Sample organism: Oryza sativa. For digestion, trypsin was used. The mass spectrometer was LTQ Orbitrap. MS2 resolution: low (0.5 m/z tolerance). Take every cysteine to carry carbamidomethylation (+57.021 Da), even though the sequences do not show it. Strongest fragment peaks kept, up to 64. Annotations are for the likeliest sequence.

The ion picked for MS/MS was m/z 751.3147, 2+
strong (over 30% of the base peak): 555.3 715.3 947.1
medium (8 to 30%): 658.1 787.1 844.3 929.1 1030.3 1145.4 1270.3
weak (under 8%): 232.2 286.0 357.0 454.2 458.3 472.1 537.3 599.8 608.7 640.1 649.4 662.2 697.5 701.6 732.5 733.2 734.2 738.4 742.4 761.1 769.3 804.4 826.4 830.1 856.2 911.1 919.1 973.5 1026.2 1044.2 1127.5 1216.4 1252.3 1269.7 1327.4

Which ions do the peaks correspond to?
y2: 232.2
y4: 458.3
y5: 555.3
y6: 715.3
y7: 844.3
y8: 973.5
y9: 1030.3
y10: 1145.4
y11: 1216.4
y11^2: 608.7
b4: 357.0
b5: 472.1
b7: 658.1
b8: 787.1
b9: 947.1
b10: 1044.2
b12: 1270.3
b13: 1327.4
b7-18: 640.1
b8-18: 769.3
b9-18: 929.1
b12-18: 1252.3

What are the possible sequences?
ADVADGEECPPEGR
P(correct): 99%

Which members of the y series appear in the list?
y2, y4, y5, y6, y7, y8, y9, y10 and y11.

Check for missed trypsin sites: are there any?
Zero.